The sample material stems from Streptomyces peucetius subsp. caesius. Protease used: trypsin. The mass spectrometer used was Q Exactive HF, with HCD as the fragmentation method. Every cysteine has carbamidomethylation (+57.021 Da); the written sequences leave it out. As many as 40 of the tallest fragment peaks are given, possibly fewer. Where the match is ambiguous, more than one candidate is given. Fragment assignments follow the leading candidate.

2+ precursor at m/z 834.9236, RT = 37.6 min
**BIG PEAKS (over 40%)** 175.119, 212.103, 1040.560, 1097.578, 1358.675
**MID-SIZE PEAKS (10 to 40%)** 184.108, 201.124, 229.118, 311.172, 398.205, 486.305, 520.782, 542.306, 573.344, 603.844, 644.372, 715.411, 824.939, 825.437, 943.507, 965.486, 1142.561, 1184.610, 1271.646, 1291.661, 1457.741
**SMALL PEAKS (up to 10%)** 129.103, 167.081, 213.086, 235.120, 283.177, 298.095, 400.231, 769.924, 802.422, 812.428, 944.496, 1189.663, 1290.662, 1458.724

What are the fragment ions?
ion	m/z
y(1)	175.119
a(2)	184.108
b(2)	212.103
a(3)	283.177
b(3)	311.172
b(4)	398.205
y(4)	486.305
y(10)++	520.782
y(6)	644.372
y(7)	715.411
y(9)	943.507
y(10)	1040.560
y(11)	1097.578
y(12)	1184.610
y(13)	1271.646
y(14)	1358.675
y(15)	1457.741

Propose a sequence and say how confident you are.
  PNVSSSGPPMAASPLTR (very strong)

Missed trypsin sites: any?
Count: 0.